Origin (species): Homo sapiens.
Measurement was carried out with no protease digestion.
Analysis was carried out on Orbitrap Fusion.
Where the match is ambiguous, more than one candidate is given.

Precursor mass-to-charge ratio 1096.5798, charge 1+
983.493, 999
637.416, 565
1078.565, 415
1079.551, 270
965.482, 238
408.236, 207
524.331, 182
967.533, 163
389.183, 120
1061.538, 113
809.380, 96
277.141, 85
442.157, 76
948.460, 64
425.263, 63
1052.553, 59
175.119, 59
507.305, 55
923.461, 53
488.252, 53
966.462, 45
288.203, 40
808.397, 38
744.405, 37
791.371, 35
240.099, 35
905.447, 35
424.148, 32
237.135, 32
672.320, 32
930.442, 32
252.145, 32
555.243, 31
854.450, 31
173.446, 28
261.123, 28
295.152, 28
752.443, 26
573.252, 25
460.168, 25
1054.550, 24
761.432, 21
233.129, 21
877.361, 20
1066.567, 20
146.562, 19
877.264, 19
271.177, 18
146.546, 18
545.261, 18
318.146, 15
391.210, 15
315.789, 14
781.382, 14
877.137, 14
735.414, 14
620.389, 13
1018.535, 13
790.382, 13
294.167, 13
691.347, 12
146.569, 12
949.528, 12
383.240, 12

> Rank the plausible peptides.
* EQSDLVHRI (confident)

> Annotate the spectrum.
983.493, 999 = ?
637.416, 565 = y5
1078.565, 415 = prec-H2O
1079.551, 270 = prec-NH3
965.482, 238 = b8
408.236, 207 = ?
524.331, 182 = y4
967.533, 163 = y8
389.183, 120 = ?
1061.538, 113 = ?
809.380, 96 = b7
277.141, 85 = ?
442.157, 76 = b4-H2O
948.460, 64 = b8-NH3
425.263, 63 = y3
1052.553, 59 = ?
175.119, 59 = ?
507.305, 55 = y4-NH3
923.461, 53 = ?
488.252, 53 = ?
966.462, 45 = ?
288.203, 40 = y2
808.397, 38 = ?
744.405, 37 = ?
791.371, 35 = b7-H2O
240.099, 35 = ?
905.447, 35 = ?
424.148, 32 = ?
237.135, 32 = int(VH)
672.320, 32 = b6
930.442, 32 = ?
252.145, 32 = ?
555.243, 31 = b5-H2O
854.450, 31 = ?
173.446, 28 = ?
261.123, 28 = ?
295.152, 28 = ?
752.443, 26 = y6
573.252, 25 = b5
460.168, 25 = b4
1054.550, 24 = ?
761.432, 21 = ?
233.129, 21 = ?
877.361, 20 = ?
1066.567, 20 = ?
146.562, 19 = ?
877.264, 19 = ?
271.177, 18 = ?
146.546, 18 = ?
545.261, 18 = a5
318.146, 15 = ?
391.210, 15 = ?
315.789, 14 = ?
781.382, 14 = a7
877.137, 14 = ?
735.414, 14 = y6-NH3
620.389, 13 = y5-NH3
1018.535, 13 = ?
790.382, 13 = ?
294.167, 13 = int(HR)
691.347, 12 = ?
146.569, 12 = ?
949.528, 12 = y8-H2O
383.240, 12 = ?

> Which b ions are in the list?
b4, b5, b6, b7 and b8.

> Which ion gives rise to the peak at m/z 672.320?
That peak, m/z 672.320, is b6: the first 6 residues (EQSDLV), charge 1+.

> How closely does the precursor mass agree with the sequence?
The m/z calculates to 1096.5745, so the error is +4.8 ppm.

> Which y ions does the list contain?
y2, y3, y4, y5, y6 and y8.